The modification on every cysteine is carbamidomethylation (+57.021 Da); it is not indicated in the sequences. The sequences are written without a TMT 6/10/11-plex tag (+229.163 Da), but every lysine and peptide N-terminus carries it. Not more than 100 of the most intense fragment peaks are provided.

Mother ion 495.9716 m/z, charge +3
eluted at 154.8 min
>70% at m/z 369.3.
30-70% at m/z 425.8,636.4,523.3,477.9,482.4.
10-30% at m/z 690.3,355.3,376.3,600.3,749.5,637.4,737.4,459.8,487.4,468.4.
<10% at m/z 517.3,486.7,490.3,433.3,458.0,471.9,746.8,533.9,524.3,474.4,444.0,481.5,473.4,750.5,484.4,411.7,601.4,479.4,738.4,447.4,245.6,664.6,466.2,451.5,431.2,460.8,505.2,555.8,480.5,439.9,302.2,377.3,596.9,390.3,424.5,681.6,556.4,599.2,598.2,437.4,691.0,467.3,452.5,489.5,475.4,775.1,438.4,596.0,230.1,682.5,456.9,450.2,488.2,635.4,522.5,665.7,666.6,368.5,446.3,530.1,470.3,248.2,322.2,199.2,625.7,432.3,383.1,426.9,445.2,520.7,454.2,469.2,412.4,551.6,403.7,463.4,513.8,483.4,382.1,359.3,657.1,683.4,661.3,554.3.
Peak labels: y1 +K (376.3), y2 +F (523.3), y3 +I (636.4), y4 +I (749.5), b1 +C (390.3), b2 +P (487.4), b3 +L (600.3), b4 +H (737.4), b4++ (369.3), b5++ +I (425.8), b6++ +I (482.4), precursor-H2O+++ (490.3), y1 isotope (377.3), b2 isotope (488.2), y2 isotope (524.3), b3 isotope (601.4), y3 isotope (637.4), b4 isotope (738.4), y4 isotope (750.5)
Proposed sequence: CPLHIIFK
Match probability: 99%
Mods: only the fixed ones
Molecular formula: C65[13C]8H118N14[15N]2O14S
Monoisotopic mass: 1484.8943 Da
Mass error: -0.9 ppm
Intensity explained: 54%
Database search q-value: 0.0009
Measured neutral mass: 1484.893 Da

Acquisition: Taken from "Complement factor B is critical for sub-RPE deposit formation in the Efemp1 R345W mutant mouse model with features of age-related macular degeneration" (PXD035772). The sample is from Mus musculus. Cleavage enzyme: trypsin. Instrument: Orbitrap Fusion Lumos, CID. Fragment masses are of low resolution, good to about 0.5 m/z.